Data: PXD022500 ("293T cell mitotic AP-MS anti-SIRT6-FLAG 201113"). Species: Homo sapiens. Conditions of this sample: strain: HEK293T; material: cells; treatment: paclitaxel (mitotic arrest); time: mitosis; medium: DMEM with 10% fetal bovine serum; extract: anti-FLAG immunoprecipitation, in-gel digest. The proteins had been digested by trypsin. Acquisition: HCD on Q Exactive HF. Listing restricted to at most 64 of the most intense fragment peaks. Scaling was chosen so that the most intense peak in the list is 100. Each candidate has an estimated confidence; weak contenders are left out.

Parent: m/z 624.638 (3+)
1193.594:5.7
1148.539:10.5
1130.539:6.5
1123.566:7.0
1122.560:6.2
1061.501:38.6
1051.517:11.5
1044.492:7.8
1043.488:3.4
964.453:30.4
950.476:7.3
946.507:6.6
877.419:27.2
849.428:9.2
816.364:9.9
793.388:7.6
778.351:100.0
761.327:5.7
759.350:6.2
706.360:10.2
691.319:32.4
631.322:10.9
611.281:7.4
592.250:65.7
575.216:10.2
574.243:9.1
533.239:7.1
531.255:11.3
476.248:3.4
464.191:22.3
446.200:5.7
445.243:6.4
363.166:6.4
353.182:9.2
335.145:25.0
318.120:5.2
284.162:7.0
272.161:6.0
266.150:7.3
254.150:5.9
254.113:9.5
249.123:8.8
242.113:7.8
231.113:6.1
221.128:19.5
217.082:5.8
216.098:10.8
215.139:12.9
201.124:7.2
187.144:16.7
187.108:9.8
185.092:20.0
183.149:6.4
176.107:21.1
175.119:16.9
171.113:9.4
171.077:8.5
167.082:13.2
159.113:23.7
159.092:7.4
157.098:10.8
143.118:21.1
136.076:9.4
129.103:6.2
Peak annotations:
m/z 157.098: internal SP-CO
m/z 159.113: internal SV-CO
m/z 167.082: internal SP-H2O
m/z 175.119: y1
m/z 185.092: internal SP
m/z 187.108: internal SV
m/z 201.124: internal LS
m/z 216.098: internal SGA
m/z 221.128: a2
m/z 231.113: b2-H2O
m/z 249.123: b2
m/z 266.150: internal PSV-H2O
m/z 284.162: internal PSV
m/z 318.120: y2-NH3
m/z 363.166: internal SGAF
m/z 445.243: internal FLSP
m/z 446.200: b5-H2O
m/z 464.191: y3
m/z 531.255: y9^2
m/z 574.243: y4-H2O
m/z 592.250: y4
m/z 611.281: b6
m/z 691.319: y5
m/z 706.360: b7-H2O
m/z 761.327: y6-NH3
m/z 778.351: y6
m/z 793.388: b8-H2O
m/z 877.419: y7
m/z 964.453: y8
m/z 1043.488: y9-H2O
m/z 1061.501: y9
m/z 1148.539: y10
Best candidate: FTSGAFLSPSVSVQEC(+57.02)R, 0.99
Explained intensity: 65%
Cleavages seen: 11 of 16
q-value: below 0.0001
Observed mass: 1870.892 Da
Order not fixed by the main ion series: F1-T2, S3-F6, E15-C16